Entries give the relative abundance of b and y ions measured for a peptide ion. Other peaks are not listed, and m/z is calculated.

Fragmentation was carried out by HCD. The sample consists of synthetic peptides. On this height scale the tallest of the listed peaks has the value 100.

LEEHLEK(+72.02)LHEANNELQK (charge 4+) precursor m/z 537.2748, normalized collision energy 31
[
147.1128, 100.0 y1
243.1339, 62.8 b2
388.2554, 58.7 y3
815.3970, 52.1 b13 2+
678.3360, 44.6 y16 3+
592.3076, 40.5 y14 3+
667.3289, 39.4 b16 3+
509.2354, 37.1 b4
819.4283, 34.9 y13 2+
517.2980, 31.1 y4
635.3218, 30.6 y15 3+
275.1714, 29.7 y2
758.3755, 29.1 b12 2+
665.8355, 27.5 b10 2+
701.3541, 26.6 b11 2+
762.8863, 21.4 y12 2+
631.3409, 19.6 y5
945.4636, 17.7 y8
1064.5623, 12.6 b8
879.9183, 11.5 b14 2+
316.1741, 11.1 y5 2+
951.4782, 10.5 b7
751.3621, 10.2 b6
476.2427, 8.7 b7 2+
541.7649, 6.8 y9 2+
745.3839, 6.0 y6
698.3650, 5.4 y11 2+
311.6634, 4.3 b5 2+
887.9578, 4.3 y14 2+
467.9052, 4.0 b11 3+
1082.5225, 3.9 y9
1195.6066, 3.6 y10
194.6314, 3.6 y3 2+
444.2261, 3.4 b10 3+
952.4791, 3.1 y15 2+
622.3195, 3.0 b5
259.1526, 1.2 y4 2+
473.2354, 1.1 y8 2+
373.1956, 1.0 y6 2+
408.7141, 1.0 y7 2+
505.9195, 0.9 b12 3+
138.0893, 0.8 y2 2+
1201.6212, 0.5 b9
]

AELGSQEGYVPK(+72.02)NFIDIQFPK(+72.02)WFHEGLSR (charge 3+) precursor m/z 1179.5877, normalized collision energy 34
[
1328.6746, 100.0 y10
201.0870, 42.0 b2
1031.5057, 37.4 y8
1031.5100, 37.4 b18 2+
432.2565, 36.1 y4
175.1190, 30.8 y1
1475.7430, 30.2 y11
1253.6287, 29.4 b21 2+
1252.1421, 27.0 y19 2+
698.3580, 26.6 y6
845.4265, 25.9 y7
1831.9126, 24.7 y14
1716.8856, 15.8 y13
561.2991, 15.6 y5
262.1510, 14.8 y2
586.2831, 13.4 b6
664.8409, 11.6 y10 2+
]

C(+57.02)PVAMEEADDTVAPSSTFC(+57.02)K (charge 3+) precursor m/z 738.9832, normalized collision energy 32
[
826.3763, 100.0 y7
897.4135, 67.0 y8
413.6918, 36.6 y7 2+
688.2793, 25.4 b6
357.1591, 23.0 b3
307.1435, 22.3 y2
817.3219, 22.0 b7
1118.4128, 20.5 b10
729.3236, 19.8 y6
888.3590, 19.6 b8
996.4819, 15.2 y9
559.2367, 14.3 b5
1003.3859, 13.1 b9
428.1962, 12.7 b4
642.2916, 12.0 y5
454.2119, 11.9 y3
555.2595, 9.6 y4
1219.4606, 9.4 b11
147.1128, 7.8 y1
449.2104, 7.8 y8 2+
258.0907, 3.2 b2
1097.5295, 2.4 y10
1389.5660, 1.1 b13
]

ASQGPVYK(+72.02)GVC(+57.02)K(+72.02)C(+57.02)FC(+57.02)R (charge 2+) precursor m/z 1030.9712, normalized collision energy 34
[
175.1190, 100.0 y1
344.1565, 37.3 b4
540.2776, 19.1 b6
703.3409, 13.0 b7
159.0764, 8.8 b2
]

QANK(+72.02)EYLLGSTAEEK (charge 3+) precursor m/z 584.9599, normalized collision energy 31
[
721.3363, 100.0 y7
643.3046, 36.5 b5
806.3679, 34.5 b6
834.4203, 25.6 y8
474.2558, 21.1 y9 2+
664.3148, 18.2 y6
276.1554, 17.6 y2
947.5044, 12.9 y9
919.4520, 11.9 b7
147.1128, 11.7 y1
476.2351, 11.2 y4
322.1559, 9.3 b5 2+
314.1459, 9.0 b3
514.2620, 8.7 b4
203.1026, 6.7 y3 2+
405.1980, 5.4 y3
403.6876, 5.3 b6 2+
577.2828, 4.9 y5
516.7717, 4.7 b8 2+
777.3883, 4.0 y13 2+
289.1450, 3.6 y5 2+
1032.5360, 2.1 b8
588.7984, 1.9 b10 2+
417.7138, 1.8 y8 2+
257.6346, 1.7 b4 2+
200.1030, 1.7 b2
720.3668, 1.0 y12 2+
1239.6104, 0.4 y11
]

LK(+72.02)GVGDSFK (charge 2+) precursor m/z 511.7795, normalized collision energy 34
[
709.3515, 100.0 y7
909.4677, 29.0 y8
553.2617, 22.6 y5
381.2133, 19.7 y3
314.2074, 15.8 b2
147.1128, 13.2 y1
455.2375, 12.0 y8 2+
294.1812, 10.9 y2
652.3301, 9.5 y6
371.2289, 8.4 b3
496.2402, 3.2 y4
470.2973, 0.7 b4
]

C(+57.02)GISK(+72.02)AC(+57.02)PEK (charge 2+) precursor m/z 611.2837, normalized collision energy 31
[
373.2082, 100.0 y3
147.1128, 71.7 y1
1061.5295, 25.3 y9
276.1554, 22.7 y2
425.1833, 5.6 b7 2+
1075.4547, 4.0 b9
531.2684, 3.8 y9 2+
946.4121, 1.1 b8
218.0594, 1.1 b2
849.3593, 0.8 b7
418.1755, 0.5 b4
]